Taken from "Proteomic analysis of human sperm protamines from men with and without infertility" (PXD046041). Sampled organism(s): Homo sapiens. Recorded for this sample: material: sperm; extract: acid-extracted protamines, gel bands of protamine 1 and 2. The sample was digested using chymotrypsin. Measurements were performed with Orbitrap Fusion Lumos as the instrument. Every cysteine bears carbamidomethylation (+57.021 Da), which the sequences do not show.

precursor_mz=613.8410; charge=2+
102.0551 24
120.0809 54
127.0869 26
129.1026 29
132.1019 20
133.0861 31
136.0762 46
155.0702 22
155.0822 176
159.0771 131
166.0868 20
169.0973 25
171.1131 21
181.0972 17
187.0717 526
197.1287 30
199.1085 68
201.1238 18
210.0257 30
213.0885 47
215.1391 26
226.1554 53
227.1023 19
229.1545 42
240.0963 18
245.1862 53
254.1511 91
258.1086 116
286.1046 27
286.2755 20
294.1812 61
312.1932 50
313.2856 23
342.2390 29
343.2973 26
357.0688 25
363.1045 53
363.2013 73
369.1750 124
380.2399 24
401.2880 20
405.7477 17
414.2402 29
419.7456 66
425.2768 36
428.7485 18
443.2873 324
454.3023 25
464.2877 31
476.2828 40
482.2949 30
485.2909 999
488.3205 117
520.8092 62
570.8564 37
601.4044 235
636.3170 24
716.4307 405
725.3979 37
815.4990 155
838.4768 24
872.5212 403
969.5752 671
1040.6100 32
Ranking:
1) DAAPGVDLSRIL (0.80)
2) DAAPGVDLTRVL (0.20)
More than one sequence is compatible with the scan.
Neutral mass: 1225.667 Da
Marked peaks (top candidate):
* 127.09 = internal-PG-CO
* 132.10 = y1
* 155.08 = internal-PG
* 159.08 = a2
* 169.10 = internal-AP
* 187.07 = b2
* 201.12 = internal-LS
* 240.10 = b3-H2O
* 245.19 = y2
* 254.15 = internal-PGV
* 258.11 = b3
* 369.18 = internal-PGVD
* 401.29 = y3
* 476.28 = y9-H2O++
* 485.29 = y9++
* 488.32 = y4
* 520.81 = y10++
* 601.40 = y5
* 716.43 = y6
* 815.50 = y7
* 872.52 = y8
* 969.58 = y9
* 1040.61 = y10